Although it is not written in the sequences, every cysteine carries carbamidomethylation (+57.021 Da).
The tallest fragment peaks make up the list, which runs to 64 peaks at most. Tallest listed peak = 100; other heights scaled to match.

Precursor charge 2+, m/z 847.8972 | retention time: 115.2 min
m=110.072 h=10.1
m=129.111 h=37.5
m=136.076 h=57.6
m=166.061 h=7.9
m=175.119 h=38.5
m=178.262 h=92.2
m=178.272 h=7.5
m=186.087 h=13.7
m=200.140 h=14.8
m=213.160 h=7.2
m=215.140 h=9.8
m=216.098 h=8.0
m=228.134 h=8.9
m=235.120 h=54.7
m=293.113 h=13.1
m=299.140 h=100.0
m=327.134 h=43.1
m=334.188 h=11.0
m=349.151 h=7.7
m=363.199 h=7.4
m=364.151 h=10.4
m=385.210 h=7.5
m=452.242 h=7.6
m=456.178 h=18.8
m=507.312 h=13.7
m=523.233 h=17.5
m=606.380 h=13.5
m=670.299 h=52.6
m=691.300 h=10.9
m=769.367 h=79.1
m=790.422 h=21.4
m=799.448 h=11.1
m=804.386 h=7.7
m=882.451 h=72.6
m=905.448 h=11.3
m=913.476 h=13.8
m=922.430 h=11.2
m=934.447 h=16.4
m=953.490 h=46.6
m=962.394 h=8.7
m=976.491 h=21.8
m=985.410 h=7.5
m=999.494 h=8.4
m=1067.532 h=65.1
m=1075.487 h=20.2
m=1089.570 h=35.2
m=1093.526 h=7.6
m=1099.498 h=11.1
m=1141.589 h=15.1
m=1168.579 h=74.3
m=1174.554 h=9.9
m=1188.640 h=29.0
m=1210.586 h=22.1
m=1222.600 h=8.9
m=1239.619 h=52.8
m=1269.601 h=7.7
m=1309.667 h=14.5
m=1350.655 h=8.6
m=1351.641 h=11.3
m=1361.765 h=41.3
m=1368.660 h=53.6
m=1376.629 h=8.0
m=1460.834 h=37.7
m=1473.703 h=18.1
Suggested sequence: YYEATNAIVFCSTR
Assignment confidence: 99%
Molecular formula: C75H111N19O24S
Theoretical neutral mass: 1693.7770 Da
Share of listed intensity explained: 54%
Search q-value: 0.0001
From protein: ATP-dependent RNA helicase protein (deaD, Q2K875)
Residues: 241-254
Observed mass: 1693.780 Da
Ions assigned:
y1+: 175.119
y3+: 363.199
y4+: 523.233
y5+: 670.299
y6+: 769.367
y7+: 882.451
y8+: 953.490
y9+: 1067.532
y10+: 1168.579
y11+: 1239.619
y12+: 1368.660
b2+: 327.134
b3+: 456.178
y11-NH3+: 1222.600
y12-H2O+: 1350.655
y12-NH3+: 1351.641
a2+: 299.140
internal NA: 186.087
internal IV: 213.160
internal TN: 216.098
internal YE: 293.113
internal YEA: 364.151
imm(Y): 136.076

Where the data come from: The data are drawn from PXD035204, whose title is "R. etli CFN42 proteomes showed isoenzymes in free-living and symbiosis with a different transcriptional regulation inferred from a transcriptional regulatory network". Sample origin: Rhizobium etli CFN 42. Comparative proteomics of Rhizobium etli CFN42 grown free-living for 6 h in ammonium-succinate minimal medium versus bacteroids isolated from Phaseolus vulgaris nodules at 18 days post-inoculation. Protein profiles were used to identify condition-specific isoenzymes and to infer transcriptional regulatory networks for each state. Sample conditions: strain: CFN42; material: free-living cells; setting: free-living culture; time: 6 h growth; medium: minimal medium with ammonium chloride and succinate. Digestion enzyme: trypsin. Note that the data were acquired on LTQ with HCD fragmentation.